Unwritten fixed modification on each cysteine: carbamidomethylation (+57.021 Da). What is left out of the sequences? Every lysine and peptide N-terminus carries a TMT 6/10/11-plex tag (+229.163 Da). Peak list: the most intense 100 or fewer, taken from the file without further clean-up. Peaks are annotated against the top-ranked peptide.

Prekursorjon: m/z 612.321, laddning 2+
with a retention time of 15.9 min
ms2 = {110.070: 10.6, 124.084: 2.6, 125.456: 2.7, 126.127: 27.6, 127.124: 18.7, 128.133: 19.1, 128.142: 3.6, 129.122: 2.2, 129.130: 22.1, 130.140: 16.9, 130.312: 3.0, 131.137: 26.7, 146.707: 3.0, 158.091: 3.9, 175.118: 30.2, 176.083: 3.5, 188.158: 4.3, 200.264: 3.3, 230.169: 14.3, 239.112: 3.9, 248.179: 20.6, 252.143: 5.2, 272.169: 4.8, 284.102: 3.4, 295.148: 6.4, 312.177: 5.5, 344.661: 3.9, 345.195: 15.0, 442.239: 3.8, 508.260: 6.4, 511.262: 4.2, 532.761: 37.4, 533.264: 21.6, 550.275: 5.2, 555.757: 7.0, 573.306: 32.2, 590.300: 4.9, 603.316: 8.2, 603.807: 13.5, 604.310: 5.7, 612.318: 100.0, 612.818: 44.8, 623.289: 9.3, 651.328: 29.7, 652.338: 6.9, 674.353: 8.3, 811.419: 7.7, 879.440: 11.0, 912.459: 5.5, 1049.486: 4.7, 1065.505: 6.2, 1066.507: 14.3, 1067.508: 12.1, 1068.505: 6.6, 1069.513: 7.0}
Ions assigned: y1 +R at 175.118 | y2 +H at 312.177 | y5 +THT at 651.328 | y7 +ID at 879.440 | b1 +D at 345.195 | b3 +ID at 573.306 | b4 +T at 674.353 | b5 +H at 811.419 | b6 +T at 912.459 | y1-NH3 at 158.091 | y2-NH3 at 295.148 | precursor-H2O++ at 603.316 | precursor-NH3++ at 603.807 | precursor++ at 612.318 | TH internal at 239.112 | imm(H) at 110.070 | tag ion at 230.169 | reporter ion at 126.127 | reporter ion at 127.124 | reporter ion at 128.133 | reporter ion at 128.142 | reporter ion at 129.130 | reporter ion at 130.140 | reporter ion at 131.137 | precursor-NH3++ 13C at 604.310 | precursor++ 13C at 612.818
Top candidate: DIDTHTHR (confidence 0.99)
Intensity explained: 69%; Bonds covered: 6 of 7; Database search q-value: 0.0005; Order not shown by the fragments: I2-D3

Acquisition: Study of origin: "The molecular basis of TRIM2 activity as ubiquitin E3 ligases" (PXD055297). Species listed for the study: Homo sapiens and Mus musculus. Experimental condition: method: TMT isobaric labelling, high pH reversed-phase fractionation, nanoLC-MS/MS DDA; fraction: fraction 3. The digestion used trypsin. How were the ions fragmented? By HCD.